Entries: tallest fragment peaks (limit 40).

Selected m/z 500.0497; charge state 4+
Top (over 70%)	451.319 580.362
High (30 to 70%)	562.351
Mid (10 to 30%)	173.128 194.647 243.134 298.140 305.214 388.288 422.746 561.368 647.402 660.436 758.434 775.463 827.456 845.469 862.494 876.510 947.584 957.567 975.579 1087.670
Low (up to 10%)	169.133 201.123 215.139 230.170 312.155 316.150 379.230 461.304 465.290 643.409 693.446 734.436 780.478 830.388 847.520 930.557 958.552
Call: QK(tmtpro)VDSLLESLEK(tmtpro)
ID confidence: 99%
Next best: none found
PTMs: a TMTpro tag on K2 and a TMTpro tag on K12
Chemical formula: C76[13C]14H155N17[15N]4O28
Precursor mass error: -0.2 ppm
Bonds covered: 9 of 11
Protein match: Heterogeneous nuclear ribonucleoprotein C (Hnrnpc, G3V9R8)
Location: 191-202
Stretches of unproven order: Q1-K2, L7-E8
Assignments: {"173.128": "internal SL-28", "201.123": "internal SL", "215.139": "internal LE-28", "243.134": "internal LE", "298.140": "internal DSL-18", "305.214": "intact tag", "316.150": "internal DSL", "379.230": "b4-18(2+)", "422.746": "b5-18(2+)", "451.319": "y1", "561.368": "b2", "562.351": "y2-18", "580.362": "y2", "643.409": "b3-17", "647.402": "internal K(tmtpro)VD", "660.436": "b3", "693.446": "y3", "734.436": "internal K(tmtpro)VDS", "758.434": "b4-17", "775.463": "b4", "780.478": "y4", "845.469": "b5-17", "862.494": "b5", "947.584": "a6", "957.567": "b6-18", "958.552": "b6-17", "975.579": "b6"}

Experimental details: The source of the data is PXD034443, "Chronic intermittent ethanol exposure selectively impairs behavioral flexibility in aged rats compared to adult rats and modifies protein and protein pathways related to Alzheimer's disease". Species of origin: Rattus norvegicus. Conditions of this sample: material: hippocampus; time: young adult (8 weeks old at start); tmt mix: ethanol gavage and water gavage rats; fraction: 24. Digested with trypsin. Note that the instrument was Q Exactive HF.